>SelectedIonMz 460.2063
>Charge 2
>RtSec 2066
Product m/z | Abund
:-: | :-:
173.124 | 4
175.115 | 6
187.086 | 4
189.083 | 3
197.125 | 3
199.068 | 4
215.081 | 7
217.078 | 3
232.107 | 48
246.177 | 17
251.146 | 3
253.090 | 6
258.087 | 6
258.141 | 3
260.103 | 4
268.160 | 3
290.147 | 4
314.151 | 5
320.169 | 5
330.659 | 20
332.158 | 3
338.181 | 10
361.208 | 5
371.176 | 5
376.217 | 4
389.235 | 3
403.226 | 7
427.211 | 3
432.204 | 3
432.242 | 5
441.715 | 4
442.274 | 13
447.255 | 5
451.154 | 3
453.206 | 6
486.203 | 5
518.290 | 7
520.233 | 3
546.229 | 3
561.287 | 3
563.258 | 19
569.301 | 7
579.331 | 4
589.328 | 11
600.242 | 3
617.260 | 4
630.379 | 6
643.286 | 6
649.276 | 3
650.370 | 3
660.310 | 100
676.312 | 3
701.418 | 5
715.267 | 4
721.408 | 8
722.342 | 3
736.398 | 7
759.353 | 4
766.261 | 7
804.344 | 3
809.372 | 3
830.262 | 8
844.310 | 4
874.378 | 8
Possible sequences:
  C(cam)VPC(cam)IDR (good, 95%)
Calculated monoisotopic mass: 918.4052 Da
Mass error: -7.7 ppm
Share of listed intensity explained: 46%
Backbone bonds with an ion: 4 of 6
Observed mass: 918.398 Da
Termini: one end was not made by the enzyme
Order not shown by the fragments: C1-V2, D6-R7
Peak identities: a2+ (232.107); int. PC(cam) (258.087); b2+ (260.103); y2+ (290.147); y5++ (330.659); int. PC(cam)I (371.176); y3+ (403.226); int. PC(cam)ID (486.203); y4-NH3+ (546.229); y4+ (563.258); y5-NH3+ (643.286); y5+ (660.310)

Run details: Digestion: trypsin. MS used: impact II.